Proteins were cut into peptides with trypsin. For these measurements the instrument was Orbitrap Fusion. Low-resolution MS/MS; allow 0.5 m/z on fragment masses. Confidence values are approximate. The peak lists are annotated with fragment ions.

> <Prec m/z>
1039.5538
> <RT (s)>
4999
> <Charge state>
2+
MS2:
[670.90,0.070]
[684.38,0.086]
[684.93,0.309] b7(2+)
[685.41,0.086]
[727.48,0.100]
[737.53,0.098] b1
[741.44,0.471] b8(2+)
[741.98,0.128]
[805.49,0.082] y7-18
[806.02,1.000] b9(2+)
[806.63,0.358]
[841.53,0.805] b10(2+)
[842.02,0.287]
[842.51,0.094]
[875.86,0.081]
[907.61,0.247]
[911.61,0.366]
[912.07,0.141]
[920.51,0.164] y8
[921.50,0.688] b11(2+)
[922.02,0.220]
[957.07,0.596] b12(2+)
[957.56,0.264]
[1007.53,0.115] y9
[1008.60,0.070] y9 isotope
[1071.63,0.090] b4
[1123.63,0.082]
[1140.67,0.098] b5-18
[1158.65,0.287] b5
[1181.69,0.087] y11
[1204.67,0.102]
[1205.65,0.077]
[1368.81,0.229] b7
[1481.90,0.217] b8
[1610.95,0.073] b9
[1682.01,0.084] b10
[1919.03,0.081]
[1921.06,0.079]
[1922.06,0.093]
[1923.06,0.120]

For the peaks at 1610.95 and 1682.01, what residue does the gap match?
The gap is 71.06, which matches alanine (A), residue mass 71.04.

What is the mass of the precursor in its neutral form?
Result 2077.093 Da; calc: (m/z − 1.00728) × 2.

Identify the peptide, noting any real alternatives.
[TMTpro]-K[TMTpro]C[Carbamidomethyl]SSSPLLEAC[Carbamidomethyl]AF
Conf.: 0.99

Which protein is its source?
Lactotransferrin (LTF, F7BYZ5), residues 732 to 744 (shared; other genes: 1).

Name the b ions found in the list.
b1, b4, b5, b7, b8, b9, b10, b11 and b12.